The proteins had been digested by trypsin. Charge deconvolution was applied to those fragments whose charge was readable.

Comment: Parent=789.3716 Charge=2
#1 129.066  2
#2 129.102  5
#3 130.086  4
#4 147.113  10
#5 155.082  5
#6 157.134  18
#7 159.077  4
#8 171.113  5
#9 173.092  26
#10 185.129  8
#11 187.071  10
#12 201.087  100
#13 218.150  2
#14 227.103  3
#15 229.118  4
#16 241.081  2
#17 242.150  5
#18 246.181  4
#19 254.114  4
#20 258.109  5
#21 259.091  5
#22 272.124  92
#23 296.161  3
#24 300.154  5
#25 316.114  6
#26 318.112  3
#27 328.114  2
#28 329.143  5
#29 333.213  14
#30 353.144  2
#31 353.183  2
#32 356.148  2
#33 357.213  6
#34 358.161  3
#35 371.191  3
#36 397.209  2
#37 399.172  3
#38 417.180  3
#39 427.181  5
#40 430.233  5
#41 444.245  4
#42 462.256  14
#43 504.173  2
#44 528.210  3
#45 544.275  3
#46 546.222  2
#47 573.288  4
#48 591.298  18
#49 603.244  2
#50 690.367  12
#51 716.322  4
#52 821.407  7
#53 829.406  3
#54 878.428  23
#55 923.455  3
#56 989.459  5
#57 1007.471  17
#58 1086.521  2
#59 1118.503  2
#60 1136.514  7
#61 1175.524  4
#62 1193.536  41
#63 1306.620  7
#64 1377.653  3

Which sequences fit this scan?
AEALGEEGMVEESVK (99%)

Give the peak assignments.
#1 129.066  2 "unknown"
#2 129.102  5 "y1-H2O"
#3 130.086  4 "y1-NH3"
#4 147.113  10 "y1"
#5 155.082  5 "unknown"
#6 157.134  18 "AL-CO internal"
#7 159.077  4 "GE-CO internal"
#8 171.113  5 "LG internal"
#9 173.092  26 "a2"
#10 185.129  8 "AL internal"
#11 187.071  10 "GE internal"
#12 201.087  100 "b2"
#13 218.150  2 "unknown"
#14 227.103  3 "unknown"
#15 229.118  4 "VE internal"
#16 241.081  2 "EE-H2O internal"
#17 242.150  5 "ALG internal"
#18 246.181  4 "y2"
#19 254.114  4 "b3-H2O"
#20 258.109  5 "unknown"
#21 259.091  5 "EE internal"
#22 272.124  92 "b3"
#23 296.161  3 "unknown"
#24 300.154  5 "LGE internal"
#25 316.114  6 "GEE internal"
#26 318.112  3 "EGM internal"
#27 328.114  2 "unknown"
#28 329.143  5 "unknown"
#29 333.213  14 "y3"
#30 353.144  2 "unknown"
#31 353.183  2 "unknown"
#32 356.148  2 "unknown"
#33 357.213  6 "unknown"
#34 358.161  3 "VEE internal"
#35 371.191  3 "EALG internal"
#36 397.209  2 "unknown"
#37 399.172  3 "unknown"
#38 417.180  3 "EGMV internal"
#39 427.181  5 "unknown"
#40 430.233  5 "unknown"
#41 444.245  4 "y4-H2O"
#42 462.256  14 "y4"
#43 504.173  2 "unknown"
#44 528.210  3 "unknown"
#45 544.275  3 "unknown"
#46 546.222  2 "unknown"
#47 573.288  4 "y5-H2O"
#48 591.298  18 "y5"
#49 603.244  2 "unknown"
#50 690.367  12 "y6"
#51 716.322  4 "unknown"
#52 821.407  7 "y7"
#53 829.406  3 "unknown"
#54 878.428  23 "y8"
#55 923.455  3 "unknown"
#56 989.459  5 "y9-H2O"
#57 1007.471  17 "y9"
#58 1086.521  2 "unknown"
#59 1118.503  2 "y10-H2O"
#60 1136.514  7 "y10"
#61 1175.524  4 "y11-H2O"
#62 1193.536  41 "y11"
#63 1306.620  7 "y12"
#64 1377.653  3 "y13"

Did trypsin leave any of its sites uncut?
None.

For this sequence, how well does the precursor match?
Theoretical m/z = 789.3718, thus error = -0.3 ppm.

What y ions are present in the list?
y1, y2, y3, y4, y5, y6, y7, y8, y9, y10, y11, y12 and y13.